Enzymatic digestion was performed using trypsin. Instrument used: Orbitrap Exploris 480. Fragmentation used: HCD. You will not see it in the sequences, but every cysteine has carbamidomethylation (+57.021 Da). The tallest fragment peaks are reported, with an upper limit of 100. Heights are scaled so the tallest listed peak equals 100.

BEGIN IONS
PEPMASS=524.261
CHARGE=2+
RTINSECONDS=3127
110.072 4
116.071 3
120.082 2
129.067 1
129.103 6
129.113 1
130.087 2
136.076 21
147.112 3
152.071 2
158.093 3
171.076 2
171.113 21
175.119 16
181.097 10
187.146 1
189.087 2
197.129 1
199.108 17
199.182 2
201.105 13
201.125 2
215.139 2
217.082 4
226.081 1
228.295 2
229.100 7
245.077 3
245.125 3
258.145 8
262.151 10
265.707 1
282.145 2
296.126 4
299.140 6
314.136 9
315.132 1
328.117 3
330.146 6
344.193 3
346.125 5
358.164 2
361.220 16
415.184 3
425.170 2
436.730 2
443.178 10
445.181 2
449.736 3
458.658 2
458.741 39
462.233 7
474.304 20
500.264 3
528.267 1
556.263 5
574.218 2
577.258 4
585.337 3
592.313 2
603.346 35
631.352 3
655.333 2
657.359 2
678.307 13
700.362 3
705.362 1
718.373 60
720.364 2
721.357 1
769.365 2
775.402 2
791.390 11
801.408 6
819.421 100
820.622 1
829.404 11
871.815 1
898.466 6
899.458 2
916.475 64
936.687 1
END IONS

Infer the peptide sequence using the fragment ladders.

The neutral mass calculated from the precursor m/z 524.261 and charge 2+ is 1046.507 Da.

y series, C-terminal residue first, counted from water plus a proton (19.018):
y1 175.119: +156.101 = R
y2 262.151: +87.032 = S
y3 361.220: +99.069 = V
y4 474.304: +113.084 = L/I
y5 603.346: +129.042 = E
y6 718.373: +115.027 = D
y7 819.421: +101.048 = T
y8 916.475: +97.054 = P
From the last y ion up to MH+: 131.04 = M

b series | from N-terminus | start H+ (1.007):
b2 229.100: +228.093 = a gap consistent with D + L/I, or E + V, or M + P, or N + N
b3 330.146: +101.046 = T
b5 574.218: +244.072 = a gap consistent with D + E, or M(+15.99) + P

Assigned peptide MPTDEIVSR, theoretical mass 1046.507 Da. Telling L from I takes more than these masses.

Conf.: 99%
Annotated peaks: 129.113 (Imm-R), 158.093 (y1-NH3+), 171.113 (int. PT-CO), 175.119 (y1+), 181.097 (int. PT-H2O), 189.087 (int. TD-CO), 199.108 (int. PT), 201.105 (a2+), 217.082 (int. TD), 229.100 (b2+), 245.077 (int. DE), 245.125 (y2-NH3+), 262.151 (y2+), 296.126 (int. PTD-H2O), 314.136 (int. PTD), 328.117 (int. TDE-H2O), 330.146 (b3+), 344.193 (y3-NH3+), 346.125 (int. TDE), 358.164 (int. DEI), 361.220 (y3+), 443.178 (int. PTDE), 449.736 (y8-H2O++), 458.741 (y8++), 474.304 (y4+), 556.263 (int. PTDEI), 574.218 (b5+), 585.337 (y5-H2O+), 603.346 (y5+), 655.333 (int. PTDEIV), 700.362 (y6-H2O+), 718.373 (y6+), 801.408 (y7-H2O+), 819.421 (y7+), 898.466 (y8-H2O+), 916.475 (y8+)